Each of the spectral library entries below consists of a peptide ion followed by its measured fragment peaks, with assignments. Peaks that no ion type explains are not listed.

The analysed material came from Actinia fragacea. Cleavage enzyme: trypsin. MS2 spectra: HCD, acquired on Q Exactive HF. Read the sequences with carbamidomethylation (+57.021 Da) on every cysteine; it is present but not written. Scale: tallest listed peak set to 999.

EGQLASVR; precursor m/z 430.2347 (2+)
ion 101.071: 389 = imm(Q)
ion 102.055: 286 = a1
ion 169.060: 211 = b2-H2O
ion 175.118: 455 = y1
ion 274.186: 93 = y2
ion 297.118: 745 = b3-H2O
ion 315.128: 119 = b3
ion 328.196: 109 = y6-H2O 2+
ion 361.218: 616 = y3
ion 432.254: 999 = y4
ion 545.338: 622 = y5
ion 673.397: 131 = y6
ion 730.416: 136 = y7
Reliability: 99%

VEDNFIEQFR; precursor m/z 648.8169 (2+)
ion 101.072: 55 = imm(Q)
ion 102.056: 157 = imm(E)
ion 120.081: 402 = imm(F)
ion 158.093: 50 = y1-NH3
ion 175.119: 235 = y1
ion 201.124: 868 = a2
ion 227.066: 41 = int ED-H2O
ion 229.119: 467 = b2
ion 230.078: 124 = int DN
ion 233.165: 176 = int FI-CO
ion 245.077: 71 = int ED
ion 261.160: 81 = int FI
ion 305.161: 62 = y2-NH3
ion 322.188: 152 = y2
ion 341.109: 115 = int EDN-H2O
ion 344.145: 151 = b3
ion 359.118: 77 = int EDN
ion 377.146: 113 = int DNF
ion 433.219: 53 = y3-NH3
ion 441.161: 65 = b4-NH3
ion 450.246: 295 = y3
ion 458.189: 50 = b4
ion 506.189: 54 = int EDNF
ion 561.277: 83 = y4-H2O
ion 562.264: 45 = y4-NH3
ion 577.258: 52 = a5
ion 579.289: 819 = y4
ion 605.256: 80 = b5
ion 692.372: 815 = y5
ion 839.441: 413 = y6
ion 936.454: 65 = y7-NH3
ion 953.483: 361 = y7
ion 1051.485: 139 = y8-NH3
ion 1068.509: 999 = y8
ion 1179.540: 79 = y9-H2O
ion 1180.534: 116 = y9-NH3
ion 1197.550: 231 = y9
Reliability: 99%

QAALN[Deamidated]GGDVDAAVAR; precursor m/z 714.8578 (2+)
ion 101.071: 62 = a1
ion 157.134: 67 = int AL-CO
ion 172.108: 165 = a2
ion 175.119: 93 = y1
ion 182.093: 110 = b2-H2O
ion 183.077: 54 = b2-NH3
ion 185.128: 46 = int AL
ion 200.103: 358 = b2
ion 229.119: 27 = int LN[Deamidated]
ion 242.150: 21 = int AAV
ion 243.146: 43 = a3
ion 246.156: 81 = y2
ion 253.130: 158 = b3-H2O
ion 254.114: 125 = b3-NH3
ion 271.140: 407 = b3
ion 286.139: 23 = int LN[Deamidated]G
ion 300.156: 34 = int ALN[Deamidated]
ion 345.104: 46 = int N[Deamidated]GGD
ion 345.225: 46 = y3
ion 356.229: 21 = a4
ion 366.214: 89 = b4-H2O
ion 367.196: 40 = b4-NH3
ion 384.224: 37 = b4
ion 416.261: 52 = y4
ion 481.240: 119 = b5-H2O
ion 487.299: 310 = y5
ion 523.249: 22 = y11 2+
ion 579.791: 31 = y12 2+
ion 602.325: 169 = y6
ion 701.393: 190 = y7
ion 705.851: 303 = precursor-H2O 2+
ion 816.419: 71 = y8
ion 873.441: 151 = y9
ion 924.405: 23 = b10-H2O
ion 930.462: 529 = y10
ion 1027.478: 60 = y11-H2O
ion 1028.467: 63 = y11-NH3
ion 1045.489: 999 = y11
ion 1140.566: 19 = y12-H2O
ion 1158.574: 289 = y12
ion 1229.610: 238 = y13
ion 1300.647: 30 = y14
Reliability: 99%